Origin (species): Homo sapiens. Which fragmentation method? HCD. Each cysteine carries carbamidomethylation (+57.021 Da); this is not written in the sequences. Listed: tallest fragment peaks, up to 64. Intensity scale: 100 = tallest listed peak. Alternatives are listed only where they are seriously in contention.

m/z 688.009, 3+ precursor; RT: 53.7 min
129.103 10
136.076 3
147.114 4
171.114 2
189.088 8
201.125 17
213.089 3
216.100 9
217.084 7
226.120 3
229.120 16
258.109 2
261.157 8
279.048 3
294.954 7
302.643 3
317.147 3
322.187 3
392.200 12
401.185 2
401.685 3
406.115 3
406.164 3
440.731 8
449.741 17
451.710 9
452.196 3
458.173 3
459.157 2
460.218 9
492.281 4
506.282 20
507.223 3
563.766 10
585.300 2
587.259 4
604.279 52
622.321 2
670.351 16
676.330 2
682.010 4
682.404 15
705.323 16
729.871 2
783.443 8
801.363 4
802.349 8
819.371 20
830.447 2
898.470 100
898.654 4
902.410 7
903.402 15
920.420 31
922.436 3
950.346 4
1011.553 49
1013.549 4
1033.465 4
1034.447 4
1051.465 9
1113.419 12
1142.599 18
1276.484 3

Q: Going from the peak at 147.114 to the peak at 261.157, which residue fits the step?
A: For a gap of 114.043, the match is asparagine (N), with residue mass 114.043.

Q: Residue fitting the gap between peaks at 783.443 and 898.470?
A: Gap of 115.027 observed, consistent with residue mass 115.027 for aspartate (D).

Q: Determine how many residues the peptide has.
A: 18 residues long.

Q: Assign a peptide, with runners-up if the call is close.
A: SESRPLIDLMTNTPDMNK
Estimated probability: 0.99

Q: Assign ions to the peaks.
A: 129.103 (y1-18); 147.114 (y1); 189.088 (a2); 201.125 (internal ID-28); 213.089 (internal PD); 216.100 (internal TN); 217.084 (b2); 229.120 (internal ID); 261.157 (y2); 302.643 (y5^2+); 317.147 (internal TNT); 392.200 (y3); 401.185 (y7-18^2+); 440.731 (b8-18^2+); 449.741 (b8^2+); 451.710 (y8-18^2+); 452.196 (y8-17^2+); 458.173 (internal PDMN); 460.218 (b4); 506.282 (b9^2+); 507.223 (y4); 587.259 (y5-17); 604.279 (y5); 622.321 (b11^2+); 670.351 (b6); 682.010 (p-18^3+); 705.323 (y6); 729.871 (b13^2+); 783.443 (b7); 801.363 (y7-18); 802.349 (y7-17); 819.371 (y7); 898.470 (b8); 902.410 (y8-18); 903.402 (y8-17); 920.420 (y8); 1011.553 (b9); 1033.465 (y9-18); 1034.447 (y9-17); 1051.465 (y9); 1142.599 (b10)